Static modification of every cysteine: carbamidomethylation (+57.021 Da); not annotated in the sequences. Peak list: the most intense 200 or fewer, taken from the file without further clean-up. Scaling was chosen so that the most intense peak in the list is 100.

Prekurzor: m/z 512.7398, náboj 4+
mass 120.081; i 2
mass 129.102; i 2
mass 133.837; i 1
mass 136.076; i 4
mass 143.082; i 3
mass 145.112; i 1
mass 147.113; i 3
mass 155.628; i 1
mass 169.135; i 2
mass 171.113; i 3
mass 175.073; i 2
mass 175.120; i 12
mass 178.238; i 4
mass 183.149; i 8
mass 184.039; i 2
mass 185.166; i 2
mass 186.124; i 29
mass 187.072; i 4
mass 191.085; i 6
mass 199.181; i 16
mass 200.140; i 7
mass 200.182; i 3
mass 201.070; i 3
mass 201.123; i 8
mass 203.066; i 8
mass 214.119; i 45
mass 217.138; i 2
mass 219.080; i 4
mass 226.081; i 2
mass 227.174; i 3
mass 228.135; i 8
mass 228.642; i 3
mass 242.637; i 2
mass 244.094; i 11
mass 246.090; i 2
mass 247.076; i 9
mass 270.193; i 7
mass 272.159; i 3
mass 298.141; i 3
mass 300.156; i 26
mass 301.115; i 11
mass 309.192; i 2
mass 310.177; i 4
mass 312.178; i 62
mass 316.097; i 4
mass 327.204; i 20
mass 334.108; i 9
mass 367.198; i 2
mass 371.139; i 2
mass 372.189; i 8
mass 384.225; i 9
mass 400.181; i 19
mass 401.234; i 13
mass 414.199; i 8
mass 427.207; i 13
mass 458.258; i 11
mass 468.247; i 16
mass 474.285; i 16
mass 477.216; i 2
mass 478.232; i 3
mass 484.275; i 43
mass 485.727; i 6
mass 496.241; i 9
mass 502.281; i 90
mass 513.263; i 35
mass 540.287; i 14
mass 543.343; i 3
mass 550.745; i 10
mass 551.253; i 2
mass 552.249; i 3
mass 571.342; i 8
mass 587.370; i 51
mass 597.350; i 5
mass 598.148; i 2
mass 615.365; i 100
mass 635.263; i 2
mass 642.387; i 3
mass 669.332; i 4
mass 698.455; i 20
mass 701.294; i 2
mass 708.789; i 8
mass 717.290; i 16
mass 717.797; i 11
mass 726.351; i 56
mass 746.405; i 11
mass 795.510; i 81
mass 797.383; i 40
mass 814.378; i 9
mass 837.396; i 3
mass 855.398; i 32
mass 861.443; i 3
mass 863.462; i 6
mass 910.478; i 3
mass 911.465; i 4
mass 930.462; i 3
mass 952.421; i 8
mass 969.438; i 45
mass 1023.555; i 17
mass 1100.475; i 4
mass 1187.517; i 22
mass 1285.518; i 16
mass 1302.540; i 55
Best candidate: RLMTIMDSMNEGELDHR, very strong, 99%
Modifications: none
Elemental formula: C82H138N26O29S3
Theoretical neutral mass: 2046.9285 Da
Mass error: +0.8 ppm
Cleavages seen: 15 of 16
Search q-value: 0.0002
Order not fixed by the main ion series: R1-L2
Peak labels: int DS-28 175.073; y1 175.120; int EG 187.072; int SM-28 191.085; int SM-18 201.070; b3^2 201.123; int DS 203.066; int SM 219.080; int NE-18 226.081; b4-18^2 242.637; int NE 244.094; int MN 246.090; int MD 247.076; b2 270.193; int GEL 300.156; int NEG 301.115; y2 312.178; int MDS-18 316.097; int MDS 334.108; b3 401.234; y3 427.207; a4 474.285; b4-18 484.275; b4 502.281; y4 540.287; y9^2 550.745; a5 587.370; b5-18 597.350; b5 615.365; y5 669.332; y12-17^2 708.789; y12^2 717.290; y12^2 13C 717.797; y6 726.351; b6 746.405; y7-18 837.396; y7 855.398; b7 861.443; b8-18 930.462; y8-17 952.421; y8 969.438; y9 1100.475; y10 1187.517; y11-17 1285.518; y11 1302.540

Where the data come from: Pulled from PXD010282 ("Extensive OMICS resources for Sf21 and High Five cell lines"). The study's record names Spodoptera frugiperda and Trichoplusia ni. Sample conditions: strain: High Five; material: cells; extract: tryptic peptides, high pH reversed-phase prefractionated; method: MaxQuant Andromeda peak list, HCD FTMS. The sample was digested using trypsin. Fragments with a clear isotope pattern were recalculated as singly charged ions.